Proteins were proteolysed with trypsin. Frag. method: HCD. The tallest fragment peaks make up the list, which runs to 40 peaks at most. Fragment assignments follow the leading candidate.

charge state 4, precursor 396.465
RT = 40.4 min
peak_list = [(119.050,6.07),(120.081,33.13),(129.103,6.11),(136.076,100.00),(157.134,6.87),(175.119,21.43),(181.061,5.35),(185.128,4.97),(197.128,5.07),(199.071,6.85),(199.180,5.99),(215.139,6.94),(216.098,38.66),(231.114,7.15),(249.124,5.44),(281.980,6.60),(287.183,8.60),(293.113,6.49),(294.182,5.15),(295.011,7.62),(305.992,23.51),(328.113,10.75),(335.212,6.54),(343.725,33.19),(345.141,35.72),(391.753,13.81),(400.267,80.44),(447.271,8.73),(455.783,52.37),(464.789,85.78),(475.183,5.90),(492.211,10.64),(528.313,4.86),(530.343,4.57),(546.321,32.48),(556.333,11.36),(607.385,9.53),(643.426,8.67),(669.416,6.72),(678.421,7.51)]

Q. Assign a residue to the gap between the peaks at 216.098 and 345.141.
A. gap=129.043; residue=glutamate (E); residue mass=129.043

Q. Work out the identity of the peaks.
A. 136.076 -> Y immonium; 464.789 -> y_7²⁺; 400.267 -> y_6²⁺; 455.783 -> y_7-H2O²⁺; 216.098 -> b_2; 345.141 -> b_3; 343.725 -> y_5²⁺; 120.081 -> F immonium; 546.321 -> y_8²⁺; 175.119 -> y_1; 391.753 -> y_6-NH3²⁺; 556.333 -> y_4-NH3; 328.113 -> b_3-NH3; 492.211 -> b_4; 287.183 -> y_4²⁺; 199.071 -> b_2-NH3; 669.416 -> y_5-NH3; 335.212 -> y_5-NH3²⁺; 293.113 -> YE internal; 475.183 -> b_4-NH3

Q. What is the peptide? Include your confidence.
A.
#1 SQEFYELLNKRR (0.99)

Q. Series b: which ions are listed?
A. b2, b3 and b4.

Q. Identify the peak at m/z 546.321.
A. The ion y_8²⁺ gives the peak at m/z 546.321; it corresponds to the last 8 residues (YELLNKRR), charge 2+.

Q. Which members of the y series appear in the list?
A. y1, y4, y5, y6, y7 and y8.